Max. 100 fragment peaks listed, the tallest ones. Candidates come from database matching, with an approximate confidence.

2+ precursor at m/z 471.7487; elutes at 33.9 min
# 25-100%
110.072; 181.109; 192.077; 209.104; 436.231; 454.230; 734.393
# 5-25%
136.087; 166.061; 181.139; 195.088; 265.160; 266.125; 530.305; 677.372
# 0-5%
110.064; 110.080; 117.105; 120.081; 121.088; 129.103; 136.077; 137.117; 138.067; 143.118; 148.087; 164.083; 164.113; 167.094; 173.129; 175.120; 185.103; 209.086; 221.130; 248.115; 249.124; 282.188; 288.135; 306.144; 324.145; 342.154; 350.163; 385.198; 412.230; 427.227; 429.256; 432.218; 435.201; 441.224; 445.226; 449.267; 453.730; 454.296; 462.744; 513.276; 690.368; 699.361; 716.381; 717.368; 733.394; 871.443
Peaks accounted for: y1 +R[+6.0201] 181.14, y2 +T 282.19, y3 +F 429.26, y4 +T 530.31, y5 +F 677.37, y6 +G 734.39, y7^2+ +H 436.23, b2 +AH 209.10, b3 +G 266.13, y1-NH3 164.11, y2-NH3 265.16, y3-NH3 412.23, y4-NH3 513.28, y6-H2O 716.38, y6-NH3 717.37, y7-H2O^2+ 427.23, b3-H2O 248.12, a2 181.11, p-H2O^2+ 462.74, internal HG-CO 167.09, internal HG 195.09, internal FT-CO 221.13, internal FT 249.12, internal GFT-H2O 288.14, internal GFT 306.14, internal HGF 342.15, imm H 110.07, imm F 120.08
Putative peptide: AHGFTFTR[+6.0201]
Estimated confidence: confident, 99%
PTMs: a heavy SILAC label on R8
Elemental formula: C37[13C]6H61N13O11
Calculated monoisotopic mass: 941.4815 Da
Precursor mass error: +1.5 ppm
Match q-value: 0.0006
Measured neutral mass: 941.483 Da
Order not shown by the fragments: none

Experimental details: The sample is from Homo sapiens. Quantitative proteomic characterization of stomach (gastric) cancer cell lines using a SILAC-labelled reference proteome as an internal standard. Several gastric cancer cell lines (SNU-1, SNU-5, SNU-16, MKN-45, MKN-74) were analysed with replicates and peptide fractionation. Sample conditions: strain: SNU-1; material: cells; health: stomach cancer; fraction: fraction 7. For digestion, trypsin was used. MS2 spectra: HCD, acquired on Q Exactive.